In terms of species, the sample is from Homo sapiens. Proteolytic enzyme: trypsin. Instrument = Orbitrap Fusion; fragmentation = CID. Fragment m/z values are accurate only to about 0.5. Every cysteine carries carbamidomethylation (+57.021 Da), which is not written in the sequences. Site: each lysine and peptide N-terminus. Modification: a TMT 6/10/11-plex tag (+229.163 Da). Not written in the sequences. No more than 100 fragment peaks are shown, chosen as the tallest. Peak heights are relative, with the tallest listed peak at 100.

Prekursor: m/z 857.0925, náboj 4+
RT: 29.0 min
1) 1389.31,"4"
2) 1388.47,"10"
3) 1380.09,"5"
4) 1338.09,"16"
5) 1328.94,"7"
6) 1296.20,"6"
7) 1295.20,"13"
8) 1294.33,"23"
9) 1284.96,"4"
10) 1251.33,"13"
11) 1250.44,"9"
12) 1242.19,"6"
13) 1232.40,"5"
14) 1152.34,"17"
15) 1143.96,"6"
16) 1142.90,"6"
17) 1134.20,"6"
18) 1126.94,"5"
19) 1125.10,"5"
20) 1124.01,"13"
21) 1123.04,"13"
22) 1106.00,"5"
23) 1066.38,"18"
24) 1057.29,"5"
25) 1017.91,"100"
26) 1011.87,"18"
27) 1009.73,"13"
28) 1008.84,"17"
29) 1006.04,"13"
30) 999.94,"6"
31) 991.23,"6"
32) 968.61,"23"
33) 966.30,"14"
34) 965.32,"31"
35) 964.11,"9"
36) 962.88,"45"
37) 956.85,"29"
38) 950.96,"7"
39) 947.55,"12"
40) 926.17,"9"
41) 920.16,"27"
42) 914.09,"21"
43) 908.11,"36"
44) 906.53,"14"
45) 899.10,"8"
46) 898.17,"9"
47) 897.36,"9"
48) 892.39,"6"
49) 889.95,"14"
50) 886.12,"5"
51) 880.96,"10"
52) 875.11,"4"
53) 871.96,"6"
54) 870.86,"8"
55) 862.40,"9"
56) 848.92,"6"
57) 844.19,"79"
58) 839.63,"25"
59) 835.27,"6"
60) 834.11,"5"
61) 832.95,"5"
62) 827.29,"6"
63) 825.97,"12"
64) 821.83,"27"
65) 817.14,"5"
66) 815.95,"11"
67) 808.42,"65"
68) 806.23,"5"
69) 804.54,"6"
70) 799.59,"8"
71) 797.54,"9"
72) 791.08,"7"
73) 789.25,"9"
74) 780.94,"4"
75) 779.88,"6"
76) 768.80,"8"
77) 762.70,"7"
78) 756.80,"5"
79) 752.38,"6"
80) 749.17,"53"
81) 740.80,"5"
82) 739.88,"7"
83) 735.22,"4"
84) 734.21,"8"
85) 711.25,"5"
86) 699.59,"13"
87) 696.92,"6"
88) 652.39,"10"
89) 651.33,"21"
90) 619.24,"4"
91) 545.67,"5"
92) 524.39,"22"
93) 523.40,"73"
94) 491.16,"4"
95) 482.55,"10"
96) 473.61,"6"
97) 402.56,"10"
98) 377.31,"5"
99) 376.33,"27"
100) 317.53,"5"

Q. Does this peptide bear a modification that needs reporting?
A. No, there is none to report.

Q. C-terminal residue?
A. Lysine (K).

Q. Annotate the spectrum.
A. y1 +K (376.33) | y2 +F (523.40) | y3 +Q (651.33) | y4 +T (752.38) | y5 +S (839.63) | y10^2+ (699.59) | y14^2+ (908.11) | y15^2+ +D (965.32) | y16^2+ +S (1008.84) | y17^2+ +N (1066.38) | y20^3+ +CGD (821.83) | b3 +CDN (619.24) | b4 +D (734.21) | b13^2+ (870.86) | b14^2+ +A (906.53) | b18^2+ (1126.94) | b20^2+ +SC (1250.44) | b21^2+ +S (1294.33) | b23^2+ +ST (1388.47) | b14-H2O^2+ (897.36) | b16-H2O^2+ (1006.04) | y1 isotope (377.31) | y2 isotope (524.39) | y3 isotope (652.39) | b4 isotope (735.22)

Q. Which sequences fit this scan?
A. CDNDNDCGDNSDEAGCSHSCSSTQFK (0.99)

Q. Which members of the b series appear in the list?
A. b3, b4, b13, b14, b18, b20, b21 and b23.